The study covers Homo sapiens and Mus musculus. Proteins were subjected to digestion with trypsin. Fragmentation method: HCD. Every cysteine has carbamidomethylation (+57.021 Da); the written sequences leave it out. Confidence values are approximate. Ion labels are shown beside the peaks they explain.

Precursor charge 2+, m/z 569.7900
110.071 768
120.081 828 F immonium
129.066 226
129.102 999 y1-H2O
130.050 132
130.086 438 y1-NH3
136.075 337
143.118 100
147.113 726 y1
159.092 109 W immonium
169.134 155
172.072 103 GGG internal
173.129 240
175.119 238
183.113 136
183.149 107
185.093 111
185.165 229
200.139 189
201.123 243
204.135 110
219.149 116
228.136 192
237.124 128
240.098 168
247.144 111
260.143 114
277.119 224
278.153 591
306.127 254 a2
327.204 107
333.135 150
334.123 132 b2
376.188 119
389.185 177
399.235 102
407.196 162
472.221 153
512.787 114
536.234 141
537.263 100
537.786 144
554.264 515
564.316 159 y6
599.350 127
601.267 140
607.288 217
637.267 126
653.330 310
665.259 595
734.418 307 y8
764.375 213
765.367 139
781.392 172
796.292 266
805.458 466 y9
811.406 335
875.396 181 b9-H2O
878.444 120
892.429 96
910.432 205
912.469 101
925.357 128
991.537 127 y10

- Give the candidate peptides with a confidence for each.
  #1 M(ox)WAAVFGGGVK - secure, 99%
Probably co-isolated: KMEM(ox)EMEQVFEMK/3 at m/z 569.25, with b2 260.143, y2 278.153, b3 389.185, y3 407.196, y4 554.264, y5 653.330, y6 781.392, y7 910.432